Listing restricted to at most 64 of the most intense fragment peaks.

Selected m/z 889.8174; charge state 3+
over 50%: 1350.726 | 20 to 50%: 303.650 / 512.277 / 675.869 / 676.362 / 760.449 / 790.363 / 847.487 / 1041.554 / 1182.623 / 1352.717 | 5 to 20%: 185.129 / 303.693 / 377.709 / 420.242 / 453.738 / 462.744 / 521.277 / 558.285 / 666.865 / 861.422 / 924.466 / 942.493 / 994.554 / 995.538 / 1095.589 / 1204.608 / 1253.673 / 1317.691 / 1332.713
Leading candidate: TDVKNPVSTVYLPTATFSGLGLSATK
Certainty: 0.90
Chemical formula: C120H195N29O39
Neutral mass: 2666.430 Da
Residues the ladder does not order: T1-N5, P6-V7, S8-T9, T14-K26
Explained peaks:
| m/z | ion |
|---|---|
| 1253.673 | y13+ |
| 1350.726 | y14+ |
| 675.869 | y14++ |
| 558.285 | b5+ |
| 377.709 | b7++ |
| 942.493 | b9+ |
| 1041.554 | b10+ |
| 521.277 | b10++ |
| 1204.608 | b11+ |
| 1317.691 | b12+ |
| 1332.713 | y14-H2O+ |
| 666.865 | y14-H2O++ |
| 924.466 | b9-H2O+ |
| 462.744 | b9-H2O++ |
| 512.277 | b10-H2O++ |

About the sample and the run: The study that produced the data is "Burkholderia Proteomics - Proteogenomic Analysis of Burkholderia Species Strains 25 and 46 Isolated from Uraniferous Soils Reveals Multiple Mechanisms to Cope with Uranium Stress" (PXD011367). organism=Burkholderia sp. H5.7(2011). Cell pellets lysed in SDS buffer with freeze-thaw and bead beating; SDS-PAGE lanes cut into four sections, in-gel trypsin digestion; nanoLC C18 60 min gradient, Q Exactive HF data-dependent MS/MS; three technical replicates. Sample details: strain: SRS-46; genome: SAMN08567954; material: cells; treatment: uranyl nitrate; dose: 1000 µM uranium; time: 1 day; medium: 4 M medium with 0.04% yeast extract. The digest was prepared with trypsin.